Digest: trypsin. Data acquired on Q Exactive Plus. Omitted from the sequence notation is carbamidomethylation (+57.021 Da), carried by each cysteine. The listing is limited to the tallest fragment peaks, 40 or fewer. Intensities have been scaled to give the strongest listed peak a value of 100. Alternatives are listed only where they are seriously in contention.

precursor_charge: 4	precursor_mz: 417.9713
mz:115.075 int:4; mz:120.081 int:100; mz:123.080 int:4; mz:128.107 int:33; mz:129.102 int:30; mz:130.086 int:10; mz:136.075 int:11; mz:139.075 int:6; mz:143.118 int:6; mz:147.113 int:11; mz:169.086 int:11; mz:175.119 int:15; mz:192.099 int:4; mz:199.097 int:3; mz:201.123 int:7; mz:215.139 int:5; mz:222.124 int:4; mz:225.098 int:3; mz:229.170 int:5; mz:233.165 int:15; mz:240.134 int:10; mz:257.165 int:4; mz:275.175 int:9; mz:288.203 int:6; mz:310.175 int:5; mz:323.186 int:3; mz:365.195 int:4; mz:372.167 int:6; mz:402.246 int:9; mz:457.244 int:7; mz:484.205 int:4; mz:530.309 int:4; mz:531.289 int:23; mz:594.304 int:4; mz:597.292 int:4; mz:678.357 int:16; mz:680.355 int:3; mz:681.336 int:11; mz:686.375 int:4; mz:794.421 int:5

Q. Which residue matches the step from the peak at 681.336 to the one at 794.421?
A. The match is leucine or isoleucine (L/I): gap 113.085, residue mass 113.084.

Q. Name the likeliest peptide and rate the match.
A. FIEKEDLLSHFYK
Assignment confidence: very strong, 99%

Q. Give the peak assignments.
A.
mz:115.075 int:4 [n/a]; mz:120.081 int:100 [imm(F)]; mz:123.080 int:4 [n/a]; mz:128.107 int:33 [n/a]; mz:129.102 int:30 [y1-H2O]; mz:130.086 int:10 [y1-NH3]; mz:136.075 int:11 [imm(Y)]; mz:139.075 int:6 [n/a]; mz:143.118 int:6 [n/a]; mz:147.113 int:11 [y1]; mz:169.086 int:11 [n/a]; mz:175.119 int:15 [n/a]; mz:192.099 int:4 [n/a]; mz:199.097 int:3 [n/a]; mz:201.123 int:7 [int. LS]; mz:215.139 int:5 [n/a]; mz:222.124 int:4 [n/a]; mz:225.098 int:3 [int. SH]; mz:229.170 int:5 [n/a]; mz:233.165 int:15 [a2]; mz:240.134 int:10 [n/a]; mz:257.165 int:4 [n/a]; mz:275.175 int:9 [n/a]; mz:288.203 int:6 [n/a]; mz:310.175 int:5 [y2]; mz:323.186 int:3 [n/a]; mz:365.195 int:4 [n/a]; mz:372.167 int:6 [int. SHF]; mz:402.246 int:9 [n/a]; mz:457.244 int:7 [y3]; mz:484.205 int:4 [n/a]; mz:530.309 int:4 [n/a]; mz:531.289 int:23 [n/a]; mz:594.304 int:4 [y4]; mz:597.292 int:4 [n/a]; mz:678.357 int:16 [n/a]; mz:680.355 int:3 [b11++]; mz:681.336 int:11 [y5]; mz:686.375 int:4 [n/a]; mz:794.421 int:5 [y6]

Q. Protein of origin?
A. Acyl-CoA:lysophosphatidylglycerol acyltransferase 1 (Lpgat1, Q91YX5), residues 307 to 319.

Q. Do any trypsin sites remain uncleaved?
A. Count: 1. Location: after K4.